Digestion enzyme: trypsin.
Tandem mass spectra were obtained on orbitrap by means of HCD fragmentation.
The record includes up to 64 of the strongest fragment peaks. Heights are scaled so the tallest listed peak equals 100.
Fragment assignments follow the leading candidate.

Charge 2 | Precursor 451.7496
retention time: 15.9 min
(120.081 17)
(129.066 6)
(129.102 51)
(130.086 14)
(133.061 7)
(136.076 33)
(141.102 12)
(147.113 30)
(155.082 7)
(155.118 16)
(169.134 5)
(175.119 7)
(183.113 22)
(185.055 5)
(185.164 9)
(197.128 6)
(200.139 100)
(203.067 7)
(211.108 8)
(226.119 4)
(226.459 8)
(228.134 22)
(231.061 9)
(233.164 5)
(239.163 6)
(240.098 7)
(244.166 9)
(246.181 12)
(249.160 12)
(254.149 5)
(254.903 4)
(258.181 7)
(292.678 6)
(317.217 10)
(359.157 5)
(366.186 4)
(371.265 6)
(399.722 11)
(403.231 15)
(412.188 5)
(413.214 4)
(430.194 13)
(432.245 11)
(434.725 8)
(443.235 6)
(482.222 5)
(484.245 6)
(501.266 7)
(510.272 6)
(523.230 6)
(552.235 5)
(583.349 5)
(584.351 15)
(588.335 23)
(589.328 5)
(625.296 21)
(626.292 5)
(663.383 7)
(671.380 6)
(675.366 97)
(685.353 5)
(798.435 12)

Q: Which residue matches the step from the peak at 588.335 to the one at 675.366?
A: The spacing comes out at 87.031. That corresponds to serine (S), residue mass 87.032.

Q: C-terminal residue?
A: Residue: lysine (K).

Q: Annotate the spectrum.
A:
129.10 y1-H2O
130.09 y1-NH3
147.11 y1
200.14 a2
211.11 b2-NH3
228.13 b2
246.18 y2
317.22 y3
359.16 int. SGVD
432.25 y4
443.24 precursor-NH3^2
588.34 y6
675.37 y7

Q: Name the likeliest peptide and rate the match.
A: NLSGVDAVK - 99%